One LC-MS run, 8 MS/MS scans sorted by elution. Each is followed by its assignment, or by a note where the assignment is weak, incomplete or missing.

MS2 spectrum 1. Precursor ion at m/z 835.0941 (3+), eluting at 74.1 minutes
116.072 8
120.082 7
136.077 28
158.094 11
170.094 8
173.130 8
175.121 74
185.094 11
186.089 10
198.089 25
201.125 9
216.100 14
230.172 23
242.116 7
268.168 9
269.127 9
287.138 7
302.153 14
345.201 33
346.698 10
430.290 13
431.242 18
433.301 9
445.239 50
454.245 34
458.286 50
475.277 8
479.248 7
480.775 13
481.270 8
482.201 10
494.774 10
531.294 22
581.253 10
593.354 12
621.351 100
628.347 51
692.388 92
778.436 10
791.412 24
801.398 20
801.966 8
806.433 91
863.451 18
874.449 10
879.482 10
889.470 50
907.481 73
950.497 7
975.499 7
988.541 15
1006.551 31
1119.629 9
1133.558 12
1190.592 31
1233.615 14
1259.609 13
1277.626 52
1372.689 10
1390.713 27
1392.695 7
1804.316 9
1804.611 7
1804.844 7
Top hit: (tmt)-DLYANTVLSGGTTMYPDIADR picked at isotope +1
Probability: 0.90
PTMs: a TMT 6/10/11-plex tag on the N-terminus | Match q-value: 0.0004 | Protein: Cytoskeletal beta-actin (Actb, O89054) | Location: 101-121
Peak annotations: {"y1": 175.121, "b1": 345.201, "b2": 458.286, "b3": 621.351, "b4": 692.388, "b5": 806.433, "b6": 907.481, "b7": 1006.551, "b8": 1119.629, "y1-NH3": 158.094, "b6-H2O": 889.470, "b7-H2O": 988.541, "a2": 430.290, "a3": 593.354, "a5": 778.436, "a6": 879.482, "int(TV-CO)": 173.130, "int(AN)": 186.089, "int(NT-H2O)": 198.089, "int(TV)": 201.125, "int(NT)": 216.100, "int(ANT-H2O)": 269.127, "int(ANT)": 287.138, "Imm-Y": 136.077, "tag ion": 230.172}

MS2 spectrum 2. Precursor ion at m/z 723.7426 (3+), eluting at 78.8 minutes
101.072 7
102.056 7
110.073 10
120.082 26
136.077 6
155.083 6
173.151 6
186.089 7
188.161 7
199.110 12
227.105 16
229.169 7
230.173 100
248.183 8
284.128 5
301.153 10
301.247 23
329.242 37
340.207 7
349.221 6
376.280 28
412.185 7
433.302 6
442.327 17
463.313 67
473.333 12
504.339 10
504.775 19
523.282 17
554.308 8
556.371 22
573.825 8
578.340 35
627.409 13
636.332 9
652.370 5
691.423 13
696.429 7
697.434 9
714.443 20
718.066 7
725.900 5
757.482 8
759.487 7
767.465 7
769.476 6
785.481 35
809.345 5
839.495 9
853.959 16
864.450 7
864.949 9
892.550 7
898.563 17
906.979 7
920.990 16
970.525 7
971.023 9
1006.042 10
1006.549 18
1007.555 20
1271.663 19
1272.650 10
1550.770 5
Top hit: (tmt)-VLNASAIPEGQFIDSK(tmt) and a sodium ion in place of a proton (+21.982 Da), position not fixed by the fragments
Probability: 0.90
Peak annotations: {"y1": 376.280, "y2": 463.313, "y3": 578.340, "y4": 691.423, "y9": 1271.663, "y9++": 636.332, "y14++": 864.450, "y15++": 920.990, "b1": 329.242, "b2": 442.327, "b3": 556.371, "b4": 627.409, "b5": 714.443, "b6": 785.481, "b7": 898.563, "y7-NH3": 1006.549, "b5-H2O": 696.429, "b6-H2O": 767.465, "a1": 301.247, "a6": 757.482, "precursor-NH3+++": 718.066, "int(NA)": 186.089, "Imm-Q": 101.072, "Imm-F": 120.082, "tag ion": 230.173, "y14++ iso1": 864.949, "y7-NH3 iso1": 1007.555}

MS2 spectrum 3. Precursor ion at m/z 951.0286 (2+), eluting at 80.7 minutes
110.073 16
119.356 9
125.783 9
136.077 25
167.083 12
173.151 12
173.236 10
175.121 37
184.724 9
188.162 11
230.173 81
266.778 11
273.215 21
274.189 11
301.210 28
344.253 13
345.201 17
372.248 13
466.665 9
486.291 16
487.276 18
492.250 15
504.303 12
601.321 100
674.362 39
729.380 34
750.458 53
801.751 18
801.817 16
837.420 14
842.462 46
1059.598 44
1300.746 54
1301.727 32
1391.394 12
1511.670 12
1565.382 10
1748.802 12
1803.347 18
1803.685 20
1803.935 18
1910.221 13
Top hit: (tmt)-AANN(deam)GALPPDLSYIVR
Probability: 0.98
PTMs: a TMT 6/10/11-plex tag on the N-terminus and deamidation on N4 | Protein: Cytochrome c1, heme protein, mitochondrial (Cyc1, Q9D0M3) | Location: 187-202
Peak annotations: {"y1": 175.121, "y2": 274.189, "y6": 750.458, "y9": 1059.598, "y12": 1300.746, "b1": 301.210, "b2": 372.248, "b3": 486.291, "b4": 601.321, "b6": 729.380, "b7": 842.462, "a1": 273.215, "a2": 344.253, "Imm-Y": 136.077, "tag ion": 230.173}

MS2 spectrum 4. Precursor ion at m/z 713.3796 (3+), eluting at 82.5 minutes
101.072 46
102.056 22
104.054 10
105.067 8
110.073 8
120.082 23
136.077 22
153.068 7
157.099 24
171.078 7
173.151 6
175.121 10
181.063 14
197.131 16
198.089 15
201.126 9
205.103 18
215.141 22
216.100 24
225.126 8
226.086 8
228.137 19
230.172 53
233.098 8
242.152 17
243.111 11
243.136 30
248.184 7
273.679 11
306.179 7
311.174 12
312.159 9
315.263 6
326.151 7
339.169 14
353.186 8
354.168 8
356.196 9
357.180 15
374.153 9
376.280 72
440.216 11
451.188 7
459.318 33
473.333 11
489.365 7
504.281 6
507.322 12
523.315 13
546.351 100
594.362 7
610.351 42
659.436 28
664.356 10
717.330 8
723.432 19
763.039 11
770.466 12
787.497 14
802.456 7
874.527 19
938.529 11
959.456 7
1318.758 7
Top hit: TMQNLEIELQSQLSM(ox)K(tmt)
Probability: 0.99
PTMs: oxidation on M15 and a TMT 6/10/11-plex tag on K16 | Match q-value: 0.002
Peak annotations: {"y1": 376.280, "y2": 523.315, "y3": 610.351, "y4": 723.432, "y6": 938.529, "b2": 233.098, "b6": 717.330, "b8": 959.456, "y2-CH4SO": 459.318, "y3-CH4SO": 546.351, "y4-CH4SO": 659.436, "y5-CH4SO": 787.497, "y6-CH4SO": 874.527, "a2": 205.103, "Imm-Q": 101.072, "Imm-E": 102.056, "Imm-M": 104.054, "tag ion": 230.172}

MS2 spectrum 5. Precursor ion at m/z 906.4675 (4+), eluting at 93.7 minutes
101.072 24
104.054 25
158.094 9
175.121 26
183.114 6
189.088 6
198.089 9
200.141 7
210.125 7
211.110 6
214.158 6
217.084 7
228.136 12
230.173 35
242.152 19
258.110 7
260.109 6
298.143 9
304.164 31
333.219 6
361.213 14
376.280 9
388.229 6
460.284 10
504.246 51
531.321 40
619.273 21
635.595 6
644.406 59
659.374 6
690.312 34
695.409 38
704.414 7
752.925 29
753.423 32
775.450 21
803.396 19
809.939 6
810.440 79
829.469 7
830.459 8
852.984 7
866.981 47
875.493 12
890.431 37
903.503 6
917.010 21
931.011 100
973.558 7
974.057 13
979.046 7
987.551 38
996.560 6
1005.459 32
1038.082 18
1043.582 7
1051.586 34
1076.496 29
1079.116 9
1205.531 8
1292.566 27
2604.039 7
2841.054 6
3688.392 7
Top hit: (tmt)-MVALMQEK(tmt)N(deam)DLQLQVQSEADSLADAEER picked at isotope +2
Probability: 0.90
PTMs: a TMT 6/10/11-plex tag on the N-terminus, a TMT 6/10/11-plex tag on K8 and deamidation on N9 | Protein: Myosin-1 (Myh1, Q5SX40) | Location: 884-911
Peak annotations: {"y1": 175.121, "y2": 304.164, "y4": 504.246, "y5": 619.273, "y6": 690.312, "y7": 803.396, "y8": 890.431, "y9": 1005.459, "y10": 1076.496, "y11": 1205.531, "y12": 1292.566, "b1": 361.213, "b2": 460.284, "b3": 531.321, "b4": 644.406, "b5": 775.450, "b6": 903.503, "b8++": 695.409, "b9++": 752.925, "b10++": 810.440, "b11++": 866.981, "b12++": 931.011, "b13++": 987.551, "b14++": 1051.586, "y1-NH3": 158.094, "b13-NH3++": 979.046, "a1": 333.219, "int(SE-CO)": 189.088, "int(QV-CO)": 200.141, "int(LQ-CO)": 214.158, "int(SE)": 217.084, "int(QV)": 228.136, "int(LQ)": 242.152, "int(QE)": 258.110, "int(MQ)": 260.109, "Imm-Q": 101.072, "Imm-M": 104.054, "tag ion": 230.173, "b9++ iso1": 753.423}

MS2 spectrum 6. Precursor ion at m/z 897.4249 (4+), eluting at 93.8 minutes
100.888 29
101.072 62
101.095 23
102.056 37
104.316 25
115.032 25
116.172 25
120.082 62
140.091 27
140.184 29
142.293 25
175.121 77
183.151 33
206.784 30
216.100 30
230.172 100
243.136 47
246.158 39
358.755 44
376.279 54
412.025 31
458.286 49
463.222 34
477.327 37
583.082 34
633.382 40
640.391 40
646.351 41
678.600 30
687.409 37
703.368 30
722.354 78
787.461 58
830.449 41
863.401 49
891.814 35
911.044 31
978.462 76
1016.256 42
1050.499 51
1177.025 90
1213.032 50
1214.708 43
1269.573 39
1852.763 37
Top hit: (tmt)-LDGMGC(cam)LEFDEERAQQEDALAQQAFEEAR picked at isotope +1
Probability: 0.80
Runners-up: (tmt)-LDGMGC(cam)LEFDEERAQQEDALAQQ(deam)AFEEAR, 0.05
The extra dalton could be deamidation or an isotope peak.
Protein: Core-binding factor subunit beta (Cbfb, Q08024) | Location: 119-147
Peak annotations, assuming the first: {"y1": 175.121, "y2": 246.158, "y6": 722.354, "y8": 978.462, "b2": 458.286, "b4": 646.351, "b5": 703.368, "b6": 863.401, "b18++": 1177.025, "Imm-Q": 101.072, "Imm-E": 102.056, "Imm-F": 120.082, "tag ion": 230.172}

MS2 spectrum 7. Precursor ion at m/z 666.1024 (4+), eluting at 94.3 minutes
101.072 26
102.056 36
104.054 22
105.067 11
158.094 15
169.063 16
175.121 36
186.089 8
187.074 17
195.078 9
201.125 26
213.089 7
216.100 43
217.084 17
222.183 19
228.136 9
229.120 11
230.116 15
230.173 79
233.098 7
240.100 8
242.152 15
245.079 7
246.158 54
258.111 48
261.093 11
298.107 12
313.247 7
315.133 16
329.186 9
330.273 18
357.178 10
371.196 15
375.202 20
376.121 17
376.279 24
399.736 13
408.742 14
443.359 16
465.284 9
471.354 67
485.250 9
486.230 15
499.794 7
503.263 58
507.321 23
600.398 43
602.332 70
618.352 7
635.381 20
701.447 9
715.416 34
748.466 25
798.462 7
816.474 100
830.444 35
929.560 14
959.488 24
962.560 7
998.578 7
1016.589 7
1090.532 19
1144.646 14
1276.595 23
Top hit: K(tmt)LETDISQIQGEMEDIVQEAR
Probability: 0.98
PTMs: a TMT 6/10/11-plex tag on K1 | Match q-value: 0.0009
Peak annotations: {"y1": 175.121, "y2": 246.158, "y3": 375.202, "y4": 503.263, "y5": 602.332, "y6": 715.416, "y7": 830.444, "y8": 959.488, "y9": 1090.532, "y11": 1276.595, "b2": 471.354, "b3": 600.398, "b4": 701.447, "b5": 816.474, "b5++": 408.742, "b6": 929.560, "b6++": 465.284, "b7": 1016.589, "b8": 1144.646, "y1-NH3": 158.094, "y4-H2O": 485.250, "b5-H2O": 798.462, "b5-H2O++": 399.736, "b7-H2O": 998.578, "b7-H2O++": 499.794, "a1": 330.273, "a2": 443.359, "int(GE-H2O)": 169.063, "int(QG)": 186.089, "int(GE)": 187.074, "int(IS)": 201.125, "int(SQ)": 216.100, "int(TD)": 217.084, "int(VQ)": 228.136, "int(DI)": 229.120, "int(QE-CO)": 230.116, "int(EM-CO)": 233.098, "int(QE-H2O)": 240.100, "int(QI)": 242.152, "int(ED)": 245.079, "int(QE)": 258.111, "int(EM)": 261.093, "int(QGE)": 315.133, "int(ISQ)": 329.186, "int(VQE)": 357.178, "int(MED)": 376.121, "Imm-Q": 101.072, "Imm-E": 102.056, "Imm-M": 104.054, "tag ion": 230.173}

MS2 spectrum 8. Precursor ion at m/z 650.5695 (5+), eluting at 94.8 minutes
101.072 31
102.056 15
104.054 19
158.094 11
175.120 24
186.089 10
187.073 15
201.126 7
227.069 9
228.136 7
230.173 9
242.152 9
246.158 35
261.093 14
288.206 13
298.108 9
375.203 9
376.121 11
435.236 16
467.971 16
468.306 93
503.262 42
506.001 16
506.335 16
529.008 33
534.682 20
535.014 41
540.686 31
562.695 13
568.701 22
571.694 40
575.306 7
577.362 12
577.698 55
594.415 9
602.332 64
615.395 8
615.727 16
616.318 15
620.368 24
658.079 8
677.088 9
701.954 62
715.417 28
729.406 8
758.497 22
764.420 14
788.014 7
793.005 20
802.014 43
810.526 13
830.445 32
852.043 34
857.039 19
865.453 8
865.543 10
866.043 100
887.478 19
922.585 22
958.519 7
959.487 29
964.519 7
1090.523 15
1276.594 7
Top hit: (tmt)-K(tmt)K(tmt)LETDISQIQGEMEDIVQEAR picked at isotope +1
Probability: 0.99
PTMs: a TMT 6/10/11-plex tag on the N-terminus, a TMT 6/10/11-plex tag on K1 and a TMT 6/10/11-plex tag on K2 | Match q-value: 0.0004
Peak annotations: {"y1": 175.120, "y2": 246.158, "y3": 375.203, "y4": 503.262, "y5": 602.332, "y6": 715.417, "y7": 830.445, "y8": 959.487, "y9": 1090.523, "y11": 1276.594, "b6++": 701.954, "b6+++": 468.306, "b7++": 758.497, "b7+++": 506.001, "b8++": 802.014, "b8+++": 535.014, "b9++": 866.043, "b9+++": 577.698, "b10++": 922.585, "b10+++": 615.395, "b11+++": 658.079, "b12+++": 677.088, "y1-NH3": 158.094, "b8-H2O++": 793.005, "b9-H2O++": 857.039, "int(QG)": 186.089, "int(GE)": 187.073, "int(IS)": 201.126, "int(VQ)": 228.136, "int(QI)": 242.152, "int(EM)": 261.093, "int(MED)": 376.121, "Imm-Q": 101.072, "Imm-E": 102.056, "Imm-M": 104.054, "tag ion": 230.173, "b7+++ iso1": 506.335, "b10+++ iso1": 615.727}

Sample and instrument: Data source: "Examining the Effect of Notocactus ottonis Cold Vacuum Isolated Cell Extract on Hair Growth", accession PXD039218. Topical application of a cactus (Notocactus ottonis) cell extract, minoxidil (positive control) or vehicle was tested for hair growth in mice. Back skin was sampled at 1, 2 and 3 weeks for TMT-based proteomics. Skin proteins extracted, FASP trypsin digestion, TMT 10-plex labelling, basic pH reversed-phase stage-tip fractionation into 12 fractions, LC-MS/MS on Q Exactive. Sample conditions: organism: Mus musculus; material: skin; treatment: vehicle (propylene glycol, ethanol, water); time: 1 week; fraction: 4. Peptides were produced with trypsin as the protease. Precursors were fragmented using HCD; instrument: Q Exactive.